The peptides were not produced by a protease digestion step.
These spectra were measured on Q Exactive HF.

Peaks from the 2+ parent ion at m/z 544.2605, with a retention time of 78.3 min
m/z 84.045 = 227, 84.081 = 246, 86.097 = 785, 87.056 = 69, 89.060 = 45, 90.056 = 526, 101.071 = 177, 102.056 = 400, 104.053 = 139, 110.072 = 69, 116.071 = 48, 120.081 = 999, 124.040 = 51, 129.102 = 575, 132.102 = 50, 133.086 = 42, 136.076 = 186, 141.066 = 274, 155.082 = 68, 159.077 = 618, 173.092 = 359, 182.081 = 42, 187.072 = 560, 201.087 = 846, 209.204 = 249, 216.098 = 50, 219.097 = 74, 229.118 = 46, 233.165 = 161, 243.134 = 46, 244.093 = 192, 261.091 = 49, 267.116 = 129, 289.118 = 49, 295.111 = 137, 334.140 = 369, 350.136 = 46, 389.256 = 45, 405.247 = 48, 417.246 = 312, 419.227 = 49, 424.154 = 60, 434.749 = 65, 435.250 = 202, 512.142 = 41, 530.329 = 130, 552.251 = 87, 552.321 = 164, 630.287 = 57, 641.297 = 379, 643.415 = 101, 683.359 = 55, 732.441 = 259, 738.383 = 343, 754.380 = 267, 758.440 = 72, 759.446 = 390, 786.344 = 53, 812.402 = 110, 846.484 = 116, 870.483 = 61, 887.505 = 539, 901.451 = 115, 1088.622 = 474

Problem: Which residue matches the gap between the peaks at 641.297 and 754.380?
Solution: The spacing comes out at 113.083. That corresponds to leucine or isoleucine (L/I), residue mass 113.084.

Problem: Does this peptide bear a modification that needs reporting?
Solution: The answer is no.

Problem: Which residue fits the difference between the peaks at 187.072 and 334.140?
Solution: Observed 147.068, residue mass 147.068, matched to phenylalanine (F).

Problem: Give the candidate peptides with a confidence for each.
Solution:
  GEFLKYMEA	99%

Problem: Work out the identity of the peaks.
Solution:
| m/z | ion |
|---|---|
| 120.08 | immonium F |
| 201.09 | y2-H2O |
| 86.10 | immonium L/I |
| 159.08 | a2 |
| 187.07 | b2 |
| 90.06 | y1 |
| 102.06 | immonium E |
| 641.30 | y5 |
| 334.14 | b3 |
| 738.38 | b6 |
| 754.38 | y6 |
| 84.08 | immonium K-NH3 |
| 84.05 | immonium E-H2O |
| 136.08 | immonium Y |
| 552.32 | FLKY internal |
| 104.05 | immonium M |
| 295.11 | YM internal |
| 267.12 | YM-CO internal |
| 901.45 | y7 |
| 552.25 | KYME internal |
| 219.10 | y2 |
| 424.15 | YME internal |
| 261.09 | ME internal |
| 405.25 | LKY internal |
| 350.14 | y3 |
| 389.26 | FLK internal |
Further peaks fit a co-eluting peptide: AEQDLIREL (2+), giving y1 132.10, y3 417.25, y4 530.33, y5 643.42, y6 758.44